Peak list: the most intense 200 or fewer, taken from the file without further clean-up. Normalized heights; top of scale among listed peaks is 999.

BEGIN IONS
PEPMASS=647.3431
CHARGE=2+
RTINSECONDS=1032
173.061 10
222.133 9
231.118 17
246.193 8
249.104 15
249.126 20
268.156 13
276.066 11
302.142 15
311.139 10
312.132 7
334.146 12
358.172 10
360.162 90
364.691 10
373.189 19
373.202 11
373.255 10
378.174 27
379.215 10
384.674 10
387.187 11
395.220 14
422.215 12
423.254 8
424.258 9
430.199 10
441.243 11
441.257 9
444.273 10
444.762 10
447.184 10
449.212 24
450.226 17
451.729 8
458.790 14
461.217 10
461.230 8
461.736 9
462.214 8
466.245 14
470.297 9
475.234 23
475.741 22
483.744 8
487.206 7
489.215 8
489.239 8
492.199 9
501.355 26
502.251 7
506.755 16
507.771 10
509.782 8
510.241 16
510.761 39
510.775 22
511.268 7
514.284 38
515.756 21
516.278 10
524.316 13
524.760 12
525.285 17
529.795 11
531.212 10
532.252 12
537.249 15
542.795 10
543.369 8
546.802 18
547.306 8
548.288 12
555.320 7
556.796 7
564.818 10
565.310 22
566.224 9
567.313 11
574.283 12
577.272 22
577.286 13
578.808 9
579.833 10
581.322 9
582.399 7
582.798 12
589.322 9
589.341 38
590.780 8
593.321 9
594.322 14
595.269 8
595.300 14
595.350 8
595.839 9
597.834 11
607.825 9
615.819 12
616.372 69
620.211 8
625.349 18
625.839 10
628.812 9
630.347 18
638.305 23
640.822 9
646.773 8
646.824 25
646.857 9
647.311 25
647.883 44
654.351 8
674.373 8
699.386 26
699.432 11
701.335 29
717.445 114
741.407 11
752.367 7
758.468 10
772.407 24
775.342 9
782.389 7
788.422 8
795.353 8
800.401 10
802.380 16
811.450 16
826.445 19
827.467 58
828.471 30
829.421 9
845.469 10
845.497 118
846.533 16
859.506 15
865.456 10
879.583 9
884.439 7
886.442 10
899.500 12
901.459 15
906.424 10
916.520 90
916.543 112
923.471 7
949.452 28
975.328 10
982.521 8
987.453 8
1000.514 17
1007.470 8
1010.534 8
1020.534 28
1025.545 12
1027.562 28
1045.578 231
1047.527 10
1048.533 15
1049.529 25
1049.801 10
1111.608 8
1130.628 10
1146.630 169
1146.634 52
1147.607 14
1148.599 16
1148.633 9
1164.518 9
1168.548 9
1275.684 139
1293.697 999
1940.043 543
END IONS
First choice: FTEAQTDRVVK
How sure: confident, 99%
Other candidates: none
Error: -0.6 ppm | Share of listed intensity explained: 49% | Observed mass: 1292.672 Da
Peak identities:
b2-H2O	231.118
b2	249.126
b3-H2O	360.162
int TDR	373.189
b3	378.174
y7++	423.254
int TEAQ	430.199
b4	449.212
b8++	475.234
y4	501.355
y9-H2O++	514.284
b9-H2O++	515.756
b9++	524.760
y10-H2O++	564.818
y10-NH3++	565.310
b10++	574.283
b5	577.272
y5	616.372
y6-H2O	699.432
y6	717.445
b7-H2O	775.342
y7-H2O	827.467
y7-H2O isotope	828.471
y7	845.497
y8-NH3	899.500
y8	916.520
b8	949.452
y9-H2O	1027.562
y9	1045.578
b9	1048.533
y10	1146.630
b10	1147.607
precursor	1293.697

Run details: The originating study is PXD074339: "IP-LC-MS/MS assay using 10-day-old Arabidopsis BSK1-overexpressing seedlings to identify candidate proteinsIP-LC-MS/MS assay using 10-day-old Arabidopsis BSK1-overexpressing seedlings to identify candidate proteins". Organism(s): Arabidopsis thaliana. Sample conditions: material: seedlings; time: 10 days; extract: anti-GFP immunoprecipitation. Peptides were produced with trypsin as the protease. Acquisition: CID on timsTOF Pro.